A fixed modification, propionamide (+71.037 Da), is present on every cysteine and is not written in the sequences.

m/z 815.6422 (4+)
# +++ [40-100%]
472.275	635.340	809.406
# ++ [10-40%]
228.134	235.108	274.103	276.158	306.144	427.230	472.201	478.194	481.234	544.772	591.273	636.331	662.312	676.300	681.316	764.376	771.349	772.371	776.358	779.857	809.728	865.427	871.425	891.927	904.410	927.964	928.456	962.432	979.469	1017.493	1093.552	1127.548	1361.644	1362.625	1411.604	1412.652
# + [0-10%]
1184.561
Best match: AYAGDIANQLASDAVQIFGGNGFNTEYPVEK
Estimated probability: 99%
Other candidates: nothing close
Modifications: none
Theoretical neutral mass: 3258.5469 Da
Bond coverage: 16 of 30
Protein: Medium-chain specific acyl-CoA dehydrogenase, mitochondrial (ACADM, Q3SZB4)
Location: 359-389
Neutral mass: 3258.540 Da
Explained peaks: y(2) (276.158), y(4) (472.275), y(5) (635.340), y(6) (764.376), y(7) (865.427), y(8) (979.469), y(14)++ (779.857), b(2) (235.108), b(3) (306.144), b(5) (478.194), b(6) (591.273), b(7) (662.312), b(8) (776.358), b(9) (904.410), b(10) (1017.493), b(14) (1361.644), y(8)-NH3 (962.432), y(8)-H2O++ (481.234), y(14)-NH3++ (771.349), y(16)-NH3++ (891.927), int. VQ (228.134), int. ASD (274.103), int. IANQ (427.230)

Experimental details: Sample: Bos taurus. Recorded for this sample: strain: German Holstein; material: kidney cortex and medulla; medium: total mixed ration, 15% crude protein. Digestion enzyme: trypsin. Instrument | Q Exactive HF.